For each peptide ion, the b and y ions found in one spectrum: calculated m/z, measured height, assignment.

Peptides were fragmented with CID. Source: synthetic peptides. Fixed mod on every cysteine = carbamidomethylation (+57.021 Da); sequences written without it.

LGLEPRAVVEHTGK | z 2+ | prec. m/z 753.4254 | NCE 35
284.197	5	b(3)
305.182	25	y(3)
369.219	3	b(7)(2+)
385.214	5	y(7)(2+)
413.239	8	b(4)
442.241	21	y(4)
468.287	7	b(9)(2+)
498.783	2	y(9)(2+)
510.292	3	b(5)
532.809	2	b(10)(2+)
547.309	52	y(10)(2+)
571.283	16	y(5)
601.338	52	b(11)(2+)
611.831	4	y(11)(2+)
651.862	48	b(12)(2+)
666.393	14	b(6)
668.373	16	y(12)(2+)
670.352	12	y(6)
680.373	94	b(13)(2+)
696.883	9	y(13)(2+)
737.430	8	b(7)
769.420	4	y(7)
836.499	20	b(8)
840.457	5	y(8)
935.567	45	b(9)
996.559	3	y(9)
1064.610	100	b(10)
1093.611	28	y(10)
1201.669	58	b(11)
1222.654	2	y(11)
1302.716	17	b(12)
1359.738	12	b(13)

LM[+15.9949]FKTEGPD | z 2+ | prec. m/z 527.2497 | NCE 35
231.098	7	y(2)
261.127	14	b(2)
288.119	6	y(3)
408.195	6	b(3)
417.162	2	y(4)
460.731	6	b(8)(2+)
470.708	13	y(8)(2+)
518.209	31	y(5)
637.338	2	b(5)
646.304	12	y(6)
766.380	11	b(6)
793.373	100	y(7)
823.402	7	b(7)
940.408	5	y(8)

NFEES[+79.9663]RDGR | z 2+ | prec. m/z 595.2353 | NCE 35
232.140	56	y(2)
262.119	3	b(2)
347.167	2	y(3)
391.161	3	b(3)
464.680	1	y(7)(2+)
503.268	11	y(4)
508.179	1	b(8)(2+)
520.204	3	b(4)
538.214	100	y(8)(2+)
670.267	5	y(5)
799.309	3	y(6)
843.303	3	b(6)
928.352	2	y(7)
958.330	29	b(7)

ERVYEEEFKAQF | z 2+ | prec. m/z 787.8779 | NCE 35
286.151	5	b(2)
294.145	8	y(2)
365.182	4	y(3)
385.219	3	b(3)
403.688	3	b(6)(2+)
493.277	11	y(4)
541.743	4	b(8)(2+)
548.283	13	b(4)
595.772	3	y(9)(2+)
605.791	20	b(9)(2+)
640.345	32	y(5)
641.309	62	b(10)(2+)
645.306	2	y(10)(2+)
677.325	21	b(5)
705.338	95	b(11)(2+)
723.357	33	y(11)(2+)
769.388	100	y(6)
806.368	21	b(6)
898.430	7	y(7)
935.411	53	b(7)
1027.473	3	y(8)
1082.479	98	b(8)
1190.536	1	y(9)
1210.574	60	b(9)
1281.611	33	b(10)
1289.605	4	y(10)
1409.670	1	b(11)

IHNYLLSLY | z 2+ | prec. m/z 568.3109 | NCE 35
182.081	39	y(1)
251.150	3	b(2)
295.165	35	y(2)
365.193	2	b(3)
382.197	43	y(3)
421.232	18	b(7)(2+)
477.774	100	b(8)(2+)
495.281	25	y(4)
511.769	7	y(8)(2+)
528.257	8	b(4)
608.365	5	y(5)
641.341	27	b(5)
754.425	99	b(6)
771.429	1	y(6)
841.457	57	b(7)
885.472	5	y(7)
954.541	81	b(8)

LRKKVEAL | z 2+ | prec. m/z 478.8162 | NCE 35
203.139	5	y(2)
270.192	4	b(2)
313.229	2	b(5)(2+)
332.182	3	y(3)
377.750	27	b(6)(2+)
398.287	5	b(3)
413.269	100	b(7)(2+)
422.274	47	y(7)(2+)
526.382	7	b(4)
559.345	2	y(5)
625.451	11	b(5)
687.440	5	y(6)
754.493	12	b(6)
825.531	2	b(7)
843.541	2	y(7)

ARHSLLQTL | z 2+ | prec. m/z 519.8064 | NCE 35
228.146	4	b(2)
233.150	26	y(2)
339.706	3	b(6)(2+)
361.208	9	y(3)
365.204	3	b(3)
403.735	53	b(7)(2+)
452.236	4	b(4)
454.259	100	b(8)(2+)
474.292	6	y(4)
565.320	20	b(5)
587.376	1	y(5)
674.408	1	y(6)
678.405	31	b(6)
806.463	30	b(7)
811.467	6	y(7)
907.511	2	b(8)

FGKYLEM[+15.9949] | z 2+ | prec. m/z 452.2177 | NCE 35
166.053	45	y(1)
205.097	14	b(2)
295.096	23	y(2)
333.192	10	b(3)
369.695	3	b(6)(2+)
378.683	1	y(6)(2+)
408.180	9	y(3)
496.255	9	b(4)
571.243	16	y(4)
609.340	51	b(5)
699.338	37	y(5)
738.382	100	b(6)
756.360	48	y(6)

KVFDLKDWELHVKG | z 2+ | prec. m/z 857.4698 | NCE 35
303.203	4	y(3)
375.239	2	b(3)
434.737	1	y(7)(2+)
440.262	9	y(4)
490.266	15	b(4)
492.251	15	y(8)(2+)
553.346	16	y(5)
556.298	3	y(9)(2+)
581.301	7	b(9)(2+)
603.350	11	b(5)
612.840	4	y(10)(2+)
637.843	5	b(10)(2+)
670.354	5	y(11)(2+)
682.388	7	y(6)
706.372	26	b(11)(2+)
731.445	12	b(6)
743.888	27	y(12)(2+)
755.906	100	b(12)(2+)
793.422	33	y(13)(2+)
819.954	65	b(13)(2+)
846.472	11	b(7)
868.468	18	y(7)
983.495	21	y(8)
1032.551	5	b(8)
1111.589	16	y(9)
1161.594	14	b(9)
1224.674	19	y(10)
1274.678	14	b(10)
1339.700	6	y(11)
1411.737	10	b(11)
1486.769	4	y(12)
1510.805	14	b(12)

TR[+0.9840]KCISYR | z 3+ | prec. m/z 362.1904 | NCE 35
130.074	2	b(2)(2+)
169.595	1	y(2)(2+)
259.140	2	b(2)
269.653	2	y(4)(2+)
330.679	4	b(5)(2+)
349.668	2	y(5)(2+)
374.195	12	b(6)(2+)
387.235	1	b(3)
413.716	100	y(6)(2+)
425.214	79	y(3)
492.258	15	y(7)(2+)
538.298	7	y(4)
547.266	3	b(4)
698.329	7	y(5)

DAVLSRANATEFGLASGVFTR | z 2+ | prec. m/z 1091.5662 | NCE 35
579.325	2	y(5)
642.357	2	b(6)
666.357	3	y(6)
737.394	3	y(7)
827.437	2	b(8)
848.942	2	y(16)(2+)
850.478	1	y(8)
898.474	1	b(9)
907.500	4	y(9)
998.534	3	y(19)(2+)
999.522	2	b(10)
1034.053	100	y(20)(2+)
1054.568	18	y(10)
1128.564	9	b(11)
1183.611	4	y(11)
1275.633	3	b(12)
1284.658	6	y(12)
1332.654	2	b(13)
1355.695	4	y(13)
1445.738	3	b(14)
1469.738	4	y(14)
1516.775	2	b(15)
1540.775	7	y(15)
1660.829	1	b(17)
1759.897	2	b(18)

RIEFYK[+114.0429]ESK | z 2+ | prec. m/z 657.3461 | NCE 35
234.145	25	y(2)
270.192	5	b(2)
303.166	1	y(4)(2+)
363.187	6	y(3)
399.235	21	b(3)
458.232	1	y(6)(2+)
476.256	2	b(6)(2+)
522.753	2	y(7)(2+)
540.777	4	b(7)(2+)
546.303	17	b(4)
579.295	4	y(8)(2+)
584.293	6	b(8)(2+)
605.325	28	y(4)
709.367	41	b(5)
768.389	8	y(5)
915.457	24	y(6)
951.505	39	b(6)
1044.500	7	y(7)
1080.547	100	b(7)
1157.584	5	y(8)
1167.579	28	b(8)

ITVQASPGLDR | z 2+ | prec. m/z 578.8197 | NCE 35
175.119	2	y(1)
215.139	9	b(2)
279.156	1	y(5)(2+)
290.146	5	y(2)
314.207	2	b(3)
403.230	2	y(3)
422.220	9	y(8)(2+)
442.266	16	b(4)
460.251	4	y(4)
471.754	78	y(9)(2+)
513.303	28	b(5)
522.278	8	y(10)(2+)
557.304	79	y(5)
600.335	11	b(6)
644.336	100	y(6)
697.388	6	b(7)
715.373	93	y(7)
843.432	59	y(8)
867.493	4	b(9)
942.500	27	y(9)
982.520	3	b(10)
1043.548	4	y(10)